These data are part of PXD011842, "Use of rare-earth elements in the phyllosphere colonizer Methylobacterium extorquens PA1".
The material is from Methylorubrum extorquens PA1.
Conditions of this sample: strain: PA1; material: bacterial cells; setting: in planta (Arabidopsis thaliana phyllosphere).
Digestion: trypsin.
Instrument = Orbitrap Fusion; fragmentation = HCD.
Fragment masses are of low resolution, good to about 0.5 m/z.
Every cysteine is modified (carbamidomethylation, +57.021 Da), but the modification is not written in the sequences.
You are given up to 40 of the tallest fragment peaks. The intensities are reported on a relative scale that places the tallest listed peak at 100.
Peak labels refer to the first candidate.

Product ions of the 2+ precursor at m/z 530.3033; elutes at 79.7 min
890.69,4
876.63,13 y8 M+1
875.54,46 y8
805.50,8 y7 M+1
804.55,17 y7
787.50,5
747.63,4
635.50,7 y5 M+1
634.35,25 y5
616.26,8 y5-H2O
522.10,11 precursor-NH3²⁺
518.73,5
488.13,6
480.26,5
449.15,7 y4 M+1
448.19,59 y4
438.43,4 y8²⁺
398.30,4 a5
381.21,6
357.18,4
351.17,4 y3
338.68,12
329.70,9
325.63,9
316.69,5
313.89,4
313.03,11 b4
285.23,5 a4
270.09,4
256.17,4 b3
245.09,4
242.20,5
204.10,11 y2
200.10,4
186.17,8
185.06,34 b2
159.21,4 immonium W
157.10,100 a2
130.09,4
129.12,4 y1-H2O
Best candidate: AIAGIWPFGK
Posterior probability: 99%
Mods: none; Chemical formula: C53H78N12O11; Theoretical neutral mass: 1058.5913 Da; Precursor mass error: +0.7 ppm; Intensity explained: 79%; Bond coverage: 7 of 9; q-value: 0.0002